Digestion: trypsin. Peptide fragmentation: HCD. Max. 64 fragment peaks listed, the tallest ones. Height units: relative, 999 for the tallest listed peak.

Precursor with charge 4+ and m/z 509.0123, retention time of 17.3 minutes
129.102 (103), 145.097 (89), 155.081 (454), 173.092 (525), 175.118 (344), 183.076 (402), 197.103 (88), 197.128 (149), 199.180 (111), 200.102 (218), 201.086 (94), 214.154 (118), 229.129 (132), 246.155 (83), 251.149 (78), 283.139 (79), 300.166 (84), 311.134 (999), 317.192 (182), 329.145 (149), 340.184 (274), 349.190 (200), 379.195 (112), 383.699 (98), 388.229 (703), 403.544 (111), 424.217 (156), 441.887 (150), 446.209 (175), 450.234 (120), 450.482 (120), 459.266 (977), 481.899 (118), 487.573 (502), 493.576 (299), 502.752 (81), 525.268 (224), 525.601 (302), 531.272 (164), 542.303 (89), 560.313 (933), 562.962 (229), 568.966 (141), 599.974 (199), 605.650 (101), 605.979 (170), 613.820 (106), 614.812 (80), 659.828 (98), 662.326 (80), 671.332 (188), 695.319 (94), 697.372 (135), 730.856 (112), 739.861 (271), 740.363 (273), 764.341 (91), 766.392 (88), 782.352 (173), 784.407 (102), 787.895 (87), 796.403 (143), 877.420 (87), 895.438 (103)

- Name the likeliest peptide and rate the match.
  - EAQLIHDRNTASHTAAAAR [very strong]

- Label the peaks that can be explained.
  311.134	b3-H2O
459.266	y5
560.313	y6
388.229	y4
173.092	a2
183.076	b2-H2O
175.118	y1
493.576	y14(3+)
340.184	y7-H2O(2+)
740.363	y14(2+) M+1
739.861	y14(2+)
200.102	internal AQ
349.190	y7(2+)
671.332	y13(2+)
317.192	y3
531.272	y15(3+)
424.217	b4-H2O
329.145	b3
796.403	y15(2+)
568.966	y16(3+)
697.372	y7
229.129	y2-NH3
730.856	y14-H2O(2+)
613.820	y12(2+)
784.407	y8
659.828	b12-H2O(2+)
383.699	y8-H2O(2+)
201.086	b2
542.303	y6-H2O
766.392	y8-H2O
300.166	y3-NH3
246.155	y2
662.326	y13-H2O(2+)
251.149	internal IH